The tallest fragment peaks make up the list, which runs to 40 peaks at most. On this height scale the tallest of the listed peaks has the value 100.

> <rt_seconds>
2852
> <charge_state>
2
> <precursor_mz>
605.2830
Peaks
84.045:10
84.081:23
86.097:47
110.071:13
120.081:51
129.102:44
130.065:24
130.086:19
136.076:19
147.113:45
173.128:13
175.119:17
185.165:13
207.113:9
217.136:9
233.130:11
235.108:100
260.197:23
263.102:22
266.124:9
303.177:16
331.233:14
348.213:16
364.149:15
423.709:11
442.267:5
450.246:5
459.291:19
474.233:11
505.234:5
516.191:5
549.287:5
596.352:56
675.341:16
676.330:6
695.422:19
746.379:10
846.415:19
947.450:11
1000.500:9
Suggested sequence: DFTC(triox)VHQALK [0.90]
Monoisotopic mass: 1208.5496 Da
Mass error: +1.5 ppm
Backbone bonds with an ion: 8 of 9
Protein match: Plasma protease C1 inhibitor (SERPING1, P05155)
Order not fixed by the main ion series: D1-F2
Annotation: imm(Q-17) at 84.045 | imm(K-17) at 84.081 | imm(L/I) at 86.097 | imm(H) at 110.071 | imm(F) at 120.081 | y1-18 at 129.102 | y1-17 at 130.086 | y1 at 147.113 | a2 at 235.108 | y2 at 260.197 | b2 at 263.102 | internal-HQ at 266.124 | y3 at 331.233 | y6^2+ at 348.213 | b3 at 364.149 | y7^2+ at 423.709 | y4-17 at 442.267 | internal-HQAL at 450.246 | y4 at 459.291 | y8^2+ at 474.233 | y5 at 596.352 | y6 at 695.422 | y7 at 846.415 | y8 at 947.450

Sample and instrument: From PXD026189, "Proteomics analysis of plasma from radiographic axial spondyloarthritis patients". Source organism: Homo sapiens. Plasma depleted of six abundant proteins (Hu6 affinity cartridge), short SDS-PAGE migration, single band excised, trypsin digestion, label-free LC-MS/MS on Q Exactive HF. The sample: material: depleted plasma; treatment: adalimumab; clinical group: axial spondyloarthritis, non-responder. The digestion used trypsin. MS/MS acquired on Q Exactive HF.